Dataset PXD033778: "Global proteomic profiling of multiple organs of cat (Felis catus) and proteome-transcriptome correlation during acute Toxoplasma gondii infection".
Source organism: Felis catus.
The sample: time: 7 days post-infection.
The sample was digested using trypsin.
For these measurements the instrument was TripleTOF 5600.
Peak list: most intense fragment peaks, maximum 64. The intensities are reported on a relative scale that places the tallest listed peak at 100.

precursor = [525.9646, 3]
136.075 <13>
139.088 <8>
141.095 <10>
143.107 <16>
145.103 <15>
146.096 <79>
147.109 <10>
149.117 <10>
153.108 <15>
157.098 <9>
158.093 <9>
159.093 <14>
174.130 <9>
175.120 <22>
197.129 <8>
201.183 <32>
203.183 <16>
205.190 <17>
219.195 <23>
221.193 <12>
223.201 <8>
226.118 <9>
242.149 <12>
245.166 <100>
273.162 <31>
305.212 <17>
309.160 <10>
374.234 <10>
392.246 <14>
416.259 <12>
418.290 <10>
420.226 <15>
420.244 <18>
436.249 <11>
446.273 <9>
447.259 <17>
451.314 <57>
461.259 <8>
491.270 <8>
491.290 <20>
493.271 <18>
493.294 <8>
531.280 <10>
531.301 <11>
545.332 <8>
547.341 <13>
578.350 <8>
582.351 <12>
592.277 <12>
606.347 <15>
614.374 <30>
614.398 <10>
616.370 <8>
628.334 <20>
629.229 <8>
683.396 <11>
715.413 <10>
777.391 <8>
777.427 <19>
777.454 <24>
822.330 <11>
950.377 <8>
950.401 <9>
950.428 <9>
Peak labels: y1 +R (175.120), y3 +QL (416.259), y4 +D (531.280), y5 +P (628.334), b1 +[iTRAQ8plex]-M (436.249), b2 +G (493.271), b3 +L (606.347), y1-NH3 (158.093), y7-H2O 2+ (420.226), a3 (578.350), intact tag (305.212)
Call: [iTRAQ8plex]-MGLIQTPDQLR (prob. 90%)
Modified residues: an iTRAQ 8-plex tag on the N-terminus | Elemental formula: C61[13C]7H118N19[15N]O20S | Theoretical neutral mass: 1574.8757 Da | Mass error: -2.4 ppm | Matched intensity: 15% | Source protein: Tyrosine-protein phosphatase non-receptor type (PTPN2, A0ABI7W8R5) | Residues: 257-267 | Organism: Felis catus | Neutral mass: 1574.872 Da | Residues whose order the peaks leave open: I4-T6, Q9-L10